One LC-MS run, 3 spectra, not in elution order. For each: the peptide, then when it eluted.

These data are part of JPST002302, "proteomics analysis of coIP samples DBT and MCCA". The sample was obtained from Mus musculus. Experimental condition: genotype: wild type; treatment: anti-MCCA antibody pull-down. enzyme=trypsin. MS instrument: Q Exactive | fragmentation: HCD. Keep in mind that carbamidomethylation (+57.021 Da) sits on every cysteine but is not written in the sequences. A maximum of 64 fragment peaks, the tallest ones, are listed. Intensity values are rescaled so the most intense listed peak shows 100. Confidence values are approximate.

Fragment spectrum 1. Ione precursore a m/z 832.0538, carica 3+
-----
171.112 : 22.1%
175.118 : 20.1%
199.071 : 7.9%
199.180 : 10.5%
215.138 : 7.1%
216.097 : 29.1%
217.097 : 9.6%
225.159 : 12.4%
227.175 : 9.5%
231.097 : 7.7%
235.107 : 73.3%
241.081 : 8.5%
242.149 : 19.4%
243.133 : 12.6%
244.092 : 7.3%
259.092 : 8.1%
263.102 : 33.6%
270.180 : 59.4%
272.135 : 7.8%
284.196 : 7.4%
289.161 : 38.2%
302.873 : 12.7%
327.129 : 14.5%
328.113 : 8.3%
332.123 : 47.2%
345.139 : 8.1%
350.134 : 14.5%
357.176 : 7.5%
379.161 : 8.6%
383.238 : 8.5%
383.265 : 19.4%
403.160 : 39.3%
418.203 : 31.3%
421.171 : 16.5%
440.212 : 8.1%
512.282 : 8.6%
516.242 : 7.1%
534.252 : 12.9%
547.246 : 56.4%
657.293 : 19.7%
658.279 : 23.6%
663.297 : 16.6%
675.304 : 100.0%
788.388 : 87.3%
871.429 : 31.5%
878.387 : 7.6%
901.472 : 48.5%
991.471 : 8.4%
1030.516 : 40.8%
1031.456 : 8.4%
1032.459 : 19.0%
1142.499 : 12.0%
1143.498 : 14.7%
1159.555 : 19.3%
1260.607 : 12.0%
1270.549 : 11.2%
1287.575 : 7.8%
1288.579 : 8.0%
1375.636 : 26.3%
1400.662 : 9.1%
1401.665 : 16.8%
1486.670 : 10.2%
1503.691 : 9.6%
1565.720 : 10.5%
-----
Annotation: [(675.304, "y5"), (788.388, "y6"), (235.107, "a2"), (547.246, "y4"), (901.472, "y7"), (332.123, "b3-18"), (1030.516, "y8"), (403.160, "b4-18"), (289.161, "y2"), (263.102, "b2"), (418.203, "y3"), (216.097, "internal SQ"), (1375.636, "y11"), (658.279, "y5-17"), (175.118, "y1"), (657.293, "y5-18"), (242.149, "internal QL"), (1159.555, "y9"), (663.297, "b6"), (421.171, "b4"), (350.134, "b3"), (327.129, "internal ESQ-18"), (534.252, "b5"), (243.133, "internal LE"), (1260.607, "y10"), (199.180, "internal LL-28"), (1486.670, "y12-17"), (1503.691, "y12"), (227.175, "internal LL"), (241.081, "internal Q(+0.98)E-18"), (991.471, "b9"), (259.092, "internal Q(+0.98)E"), (345.139, "internal ESQ"), (272.135, "y2-17"), (231.097, "internal TQ(+0.98)"), (878.387, "b8"), (357.176, "internal LQD"), (244.092, "internal QD"), (516.242, "b5-18"), (215.138, "internal LE-28")]
Likeliest peptide: DFSALESQLQDTQ(+0.98)ELLQEENR
How sure: 0.99
Other contenders: none found
Eluted at 39.9 min

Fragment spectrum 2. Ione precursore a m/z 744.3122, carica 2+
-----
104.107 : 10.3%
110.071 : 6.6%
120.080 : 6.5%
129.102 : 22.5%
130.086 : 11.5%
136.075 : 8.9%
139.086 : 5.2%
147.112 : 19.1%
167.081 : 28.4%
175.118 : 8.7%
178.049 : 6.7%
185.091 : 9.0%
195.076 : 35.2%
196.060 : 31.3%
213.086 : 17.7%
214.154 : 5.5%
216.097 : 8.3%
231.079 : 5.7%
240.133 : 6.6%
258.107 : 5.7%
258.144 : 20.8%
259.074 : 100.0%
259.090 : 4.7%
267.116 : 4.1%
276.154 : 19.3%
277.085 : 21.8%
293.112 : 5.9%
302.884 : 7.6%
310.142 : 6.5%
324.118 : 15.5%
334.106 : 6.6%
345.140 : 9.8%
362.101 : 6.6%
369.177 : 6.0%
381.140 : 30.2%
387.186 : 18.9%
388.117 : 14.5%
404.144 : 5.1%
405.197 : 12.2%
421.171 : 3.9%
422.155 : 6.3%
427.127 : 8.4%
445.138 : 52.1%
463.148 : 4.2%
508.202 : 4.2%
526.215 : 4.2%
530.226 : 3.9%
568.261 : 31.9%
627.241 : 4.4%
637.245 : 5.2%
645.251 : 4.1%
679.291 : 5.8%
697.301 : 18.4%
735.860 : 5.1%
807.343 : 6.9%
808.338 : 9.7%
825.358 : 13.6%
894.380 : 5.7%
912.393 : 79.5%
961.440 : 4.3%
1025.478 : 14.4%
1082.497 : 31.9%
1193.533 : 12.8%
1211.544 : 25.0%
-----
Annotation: [(259.074, "b2-18"), (912.393, "y7"), (445.138, "b4-18"), (1082.497, "y9"), (568.261, "y4"), (1211.544, "y10"), (129.102, "y1-18"), (277.085, "b2"), (258.144, "y2-18"), (276.154, "y2"), (147.112, "y1"), (387.186, "y3-18"), (697.301, "y5"), (213.086, "b2-64"), (388.117, "b3-18"), (1025.478, "y8"), (825.358, "y6"), (1193.533, "y10-18"), (405.197, "y3"), (130.086, "y1-17"), (345.140, "internal SQQ(+0.98)"), (808.338, "y6-17"), (136.075, "Y immonium"), (216.097, "internal SQ"), (807.343, "y6-18"), (334.106, "internal M(+15.99)EG"), (422.155, "internal Q(+0.98)YE"), (293.112, "internal Q(+0.98)Y"), (679.291, "y5-18"), (258.107, "internal QQ(+0.98)"), (894.380, "y7-18"), (404.144, "internal Q(+0.98)YE-18"), (259.090, "internal EE"), (463.148, "b4"), (508.202, "internal SQQ(+0.98)Y"), (645.251, "b6-18"), (421.171, "internal QQ(+0.98)Y")]
Likeliest peptide: EM(+15.99)EGLSQQ(+0.98)YEEK
How sure: 0.95
Other contenders: none found
Eluted at 12.1 min

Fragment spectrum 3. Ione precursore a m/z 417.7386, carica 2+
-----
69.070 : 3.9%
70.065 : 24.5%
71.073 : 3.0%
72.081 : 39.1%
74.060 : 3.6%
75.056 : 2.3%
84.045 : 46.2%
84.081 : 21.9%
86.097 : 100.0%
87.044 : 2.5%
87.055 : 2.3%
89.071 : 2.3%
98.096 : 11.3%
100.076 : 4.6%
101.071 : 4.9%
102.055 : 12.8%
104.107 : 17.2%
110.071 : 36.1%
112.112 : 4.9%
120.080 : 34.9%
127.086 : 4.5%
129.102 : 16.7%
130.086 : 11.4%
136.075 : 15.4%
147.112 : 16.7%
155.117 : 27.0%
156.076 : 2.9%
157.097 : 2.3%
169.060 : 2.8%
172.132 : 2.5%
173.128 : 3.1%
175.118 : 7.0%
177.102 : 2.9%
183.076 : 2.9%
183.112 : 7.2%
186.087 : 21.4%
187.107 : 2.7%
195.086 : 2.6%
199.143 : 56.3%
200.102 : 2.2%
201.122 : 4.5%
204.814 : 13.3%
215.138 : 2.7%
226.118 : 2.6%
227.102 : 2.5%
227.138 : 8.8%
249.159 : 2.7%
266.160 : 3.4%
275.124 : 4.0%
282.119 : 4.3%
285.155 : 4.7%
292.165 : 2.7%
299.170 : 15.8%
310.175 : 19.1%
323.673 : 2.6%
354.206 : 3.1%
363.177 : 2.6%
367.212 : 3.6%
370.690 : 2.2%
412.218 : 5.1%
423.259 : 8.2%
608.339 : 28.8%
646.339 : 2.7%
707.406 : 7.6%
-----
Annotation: [(86.097, "L/I immonium"), (199.143, "a2"), (84.045, "Q-17 immonium"), (72.081, "V immonium"), (608.339, "y5"), (84.081, "K-17 immonium"), (186.087, "internal GQ"), (310.175, "y2"), (147.112, "y1"), (129.102, "y1-18"), (299.170, "internal GQL"), (136.075, "Y immonium"), (130.086, "y1-17"), (227.138, "b2"), (423.259, "y3"), (707.406, "y6"), (412.218, "b4"), (101.071, "Q immonium"), (285.155, "internal VGQ"), (100.076, "a1"), (74.060, "T immonium"), (354.206, "y6^2"), (292.165, "y2-18"), (157.097, "internal VG")]
Likeliest peptide: (+26.02)-TVGQLYK
How sure: 0.90
Other contenders: none found
Eluted at 16.3 min